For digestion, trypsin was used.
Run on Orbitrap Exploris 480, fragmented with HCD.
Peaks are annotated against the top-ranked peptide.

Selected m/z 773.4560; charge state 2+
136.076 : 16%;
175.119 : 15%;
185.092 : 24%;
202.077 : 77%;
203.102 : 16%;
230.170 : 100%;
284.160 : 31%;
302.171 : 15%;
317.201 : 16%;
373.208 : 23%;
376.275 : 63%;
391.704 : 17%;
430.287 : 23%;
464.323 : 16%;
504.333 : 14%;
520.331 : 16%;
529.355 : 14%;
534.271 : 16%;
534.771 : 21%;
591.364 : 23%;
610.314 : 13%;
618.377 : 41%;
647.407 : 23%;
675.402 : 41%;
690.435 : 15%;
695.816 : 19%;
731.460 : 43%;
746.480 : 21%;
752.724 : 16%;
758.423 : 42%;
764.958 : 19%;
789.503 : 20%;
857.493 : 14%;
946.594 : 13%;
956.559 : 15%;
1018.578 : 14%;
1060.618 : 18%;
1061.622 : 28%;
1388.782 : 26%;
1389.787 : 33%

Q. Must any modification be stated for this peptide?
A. The answer is yes: a TMT 6/10/11-plex tag on K12.

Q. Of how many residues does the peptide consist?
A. 12 amino acid residues.

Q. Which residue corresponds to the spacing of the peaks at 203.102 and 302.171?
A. Delta = 99.069; match: valine (V) (residue mass 99.068).

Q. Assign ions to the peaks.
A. cleaved tag at 230.170, y1 at 376.275, y4 at 731.460, y3 at 618.377, b3-18 at 284.160, b2-18 at 185.092, b4 at 373.208, y7 at 1060.618, b2 at 203.102, b3 at 302.171, y2 at 504.333

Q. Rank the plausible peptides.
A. TTVAIDTIINQK(+229.16)
Estimated confidence: 0.99